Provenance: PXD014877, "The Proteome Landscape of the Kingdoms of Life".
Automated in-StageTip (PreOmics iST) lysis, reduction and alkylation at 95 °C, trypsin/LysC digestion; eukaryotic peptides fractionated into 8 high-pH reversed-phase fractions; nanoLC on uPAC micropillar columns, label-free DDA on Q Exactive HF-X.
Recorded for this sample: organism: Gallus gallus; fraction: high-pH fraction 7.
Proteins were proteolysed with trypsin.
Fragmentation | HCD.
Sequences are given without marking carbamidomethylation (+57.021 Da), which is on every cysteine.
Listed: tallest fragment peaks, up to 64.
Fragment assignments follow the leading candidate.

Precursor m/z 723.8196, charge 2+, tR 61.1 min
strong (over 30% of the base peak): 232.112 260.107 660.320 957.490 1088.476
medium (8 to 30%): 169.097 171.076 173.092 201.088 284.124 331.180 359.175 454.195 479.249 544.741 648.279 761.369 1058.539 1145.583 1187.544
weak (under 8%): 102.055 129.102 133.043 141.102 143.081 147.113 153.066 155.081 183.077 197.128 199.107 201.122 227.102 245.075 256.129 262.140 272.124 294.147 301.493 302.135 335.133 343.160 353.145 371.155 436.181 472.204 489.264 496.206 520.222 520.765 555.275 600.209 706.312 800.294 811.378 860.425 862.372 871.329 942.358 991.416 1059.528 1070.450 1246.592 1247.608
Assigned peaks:
- 102.055: Imm-E
- 129.102: y1-H2O
- 133.043: a1
- 143.081: internal AA
- 147.113: y1
- 173.092: internal AE-CO
- 183.077: internal AE-H2O
- 197.128: internal VP
- 199.107: internal PE-CO
- 201.088: internal AE
- 201.122: y2-NH3
- 227.102: internal PE
- 232.112: a2
- 245.075: internal EN[Deamidated]
- 260.107: b2
- 272.124: internal AEA
- 331.180: a3
- 343.160: internal AEAA
- 359.175: b3
- 489.264: y5
- 544.741: y10++
- 862.372: y8
- 991.416: y9
- 1070.450: y10-H2O
- 1088.476: y10
- 1187.544: y11
Top hit: CVVPEEEN[Deamidated]AEAAK (high, 85%)
Modified residues: deamidation on N8; Formula: C59H95N15O25S; Calculated monoisotopic mass: 1445.6344 Da; Precursor error: -6.8 ppm; Explained intensity: 56%; Protein match: Serine-threonine kinase receptor-associated protein (STRAP, Q5ZL33); Location: 305-317; Species: Gallus gallus; Residues the ladder does not order: C1-V2, E6-N8, A9-A12